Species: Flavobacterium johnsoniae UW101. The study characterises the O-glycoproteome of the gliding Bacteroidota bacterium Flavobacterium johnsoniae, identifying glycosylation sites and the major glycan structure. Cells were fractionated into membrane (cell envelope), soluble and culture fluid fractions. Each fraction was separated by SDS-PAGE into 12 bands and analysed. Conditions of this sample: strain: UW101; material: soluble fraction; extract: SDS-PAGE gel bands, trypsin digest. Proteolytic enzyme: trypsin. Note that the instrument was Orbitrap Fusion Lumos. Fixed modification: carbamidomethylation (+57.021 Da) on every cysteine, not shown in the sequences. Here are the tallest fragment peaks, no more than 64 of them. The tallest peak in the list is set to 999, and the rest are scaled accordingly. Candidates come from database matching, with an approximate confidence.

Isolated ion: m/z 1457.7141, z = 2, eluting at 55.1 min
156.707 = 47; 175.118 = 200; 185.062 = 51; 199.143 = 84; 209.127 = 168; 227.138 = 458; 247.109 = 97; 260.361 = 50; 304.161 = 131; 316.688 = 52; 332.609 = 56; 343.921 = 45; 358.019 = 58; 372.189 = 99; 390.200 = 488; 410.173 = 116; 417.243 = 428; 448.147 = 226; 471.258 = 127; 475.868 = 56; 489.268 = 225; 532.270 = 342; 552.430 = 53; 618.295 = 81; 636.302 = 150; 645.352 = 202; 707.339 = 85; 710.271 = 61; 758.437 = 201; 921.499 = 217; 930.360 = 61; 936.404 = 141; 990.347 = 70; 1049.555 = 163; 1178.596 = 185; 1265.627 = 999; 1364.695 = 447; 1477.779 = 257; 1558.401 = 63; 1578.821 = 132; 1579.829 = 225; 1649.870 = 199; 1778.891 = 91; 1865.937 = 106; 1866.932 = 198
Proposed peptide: [+42.0106]-LAYVM[+15.9949]AGGDLSEATLVSEQYLLDIER
Match probability: 0.90
Theoretical neutral mass: 2913.4318 Da
Bonds covered: 22 of 25
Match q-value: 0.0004
Protein: 3-hydroxyacyl-CoA dehydrogenase, NAD-binding (Fjoh_4753, A5FAL7)
Residues: 743-768
Protein's organism: Flavobacterium johnsoniae
Explained peaks:
y1: 175.118
a2: 199.143
b2-H2O: 209.127
b2: 227.138
int VM[+15.9949]: 247.109
y2: 304.161
b3-H2O: 372.189
b3: 390.200
int YVM[+15.9949]: 410.173
y3: 417.243
b4-H2O: 471.258
b4: 489.268
y4: 532.270
b5-H2O: 618.295
b5: 636.302
y5: 645.352
b6: 707.339
y6: 758.437
y7: 921.499
b9: 936.404
y8: 1049.555
y9: 1178.596
y10: 1265.627
y11: 1364.695
y12: 1477.779
y13: 1578.821
y13 M+1: 1579.829
y14: 1649.870
y15: 1778.891
y16: 1865.937
y16 M+1: 1866.932